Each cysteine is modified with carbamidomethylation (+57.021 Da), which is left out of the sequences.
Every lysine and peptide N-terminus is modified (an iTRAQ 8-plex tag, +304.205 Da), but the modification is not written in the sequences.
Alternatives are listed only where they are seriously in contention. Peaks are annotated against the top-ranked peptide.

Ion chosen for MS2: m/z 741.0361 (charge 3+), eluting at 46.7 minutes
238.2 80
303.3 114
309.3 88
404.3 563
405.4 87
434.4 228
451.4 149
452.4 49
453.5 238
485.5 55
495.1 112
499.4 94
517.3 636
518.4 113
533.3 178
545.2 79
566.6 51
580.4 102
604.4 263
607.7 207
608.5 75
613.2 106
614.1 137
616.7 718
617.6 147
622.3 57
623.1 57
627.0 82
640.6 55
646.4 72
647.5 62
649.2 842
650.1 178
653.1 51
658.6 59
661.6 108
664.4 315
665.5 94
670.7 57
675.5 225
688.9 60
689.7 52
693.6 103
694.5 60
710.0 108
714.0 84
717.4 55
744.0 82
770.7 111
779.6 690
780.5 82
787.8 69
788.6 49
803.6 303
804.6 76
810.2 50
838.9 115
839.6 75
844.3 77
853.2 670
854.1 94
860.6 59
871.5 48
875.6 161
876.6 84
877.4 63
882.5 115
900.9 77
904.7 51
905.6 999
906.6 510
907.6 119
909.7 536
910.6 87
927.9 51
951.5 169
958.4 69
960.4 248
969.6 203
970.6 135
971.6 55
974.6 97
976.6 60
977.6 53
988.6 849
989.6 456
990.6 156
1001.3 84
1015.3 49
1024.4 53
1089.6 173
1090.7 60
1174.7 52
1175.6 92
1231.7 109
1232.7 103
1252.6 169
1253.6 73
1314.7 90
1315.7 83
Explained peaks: 303.3 y(2) +QR; 404.3 y(3) +T; 517.3 y(4) +L; 664.4 y(5) +F; 882.5 y(7) +M(+15.99)A; 969.6 y(8) +S; 485.5 y(8)++; 710.0 y(12)++; 434.4 b(1) +E; 533.3 b(2) +V; 604.4 b(3) +A; 675.5 b(4) +A; 803.6 b(5) +Q; 860.6 b(6) +G; 974.6 b(7) +N; 1089.6 b(8) +D; 1252.6 b(9) +Y; 627.0 b(9)++; 744.0 b(11)++ +SM(+15.99); 779.6 b(12)++ +A; 853.2 b(13)++ +F; 909.7 b(14)++ +L; 499.4 y(4)-H2O; 646.4 y(5)-H2O; 717.4 y(6)-H2O; 661.6 b(10)-H2O++; 405.4 y(3) isotope; 518.4 y(4) isotope; 665.5 y(5) isotope; 804.6 b(5) isotope; 970.6 y(8) isotope; 1090.7 b(8) isotope; 1253.6 b(9) isotope
Top hit: EVAAQGNDYSM(+15.99)AFLTQR, probability 90%
Mods: oxidation on M11; Formula: C88[13C]7H149N26[15N]O32S; Calculated monoisotopic mass: 2220.0788 Da; Precursor error: +3.5 ppm; Intensity explained: 41%; Backbone bonds with an ion: 15 of 16; Source protein: E1A-binding protein p400 (Ep400, A0A0G2JU09); Neutral mass: 2220.086 Da

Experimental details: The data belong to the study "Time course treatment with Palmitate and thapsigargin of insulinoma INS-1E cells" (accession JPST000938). The biological material was derived from Rattus rattus. Conditions of this sample: material: INS-1E insulinoma cells; strain: INS-1E. For digestion, trypsin was used. Instrument: LTQ Orbitrap Velos; fragmentation: CID. Low-resolution MS/MS; allow 0.5 m/z on fragment masses.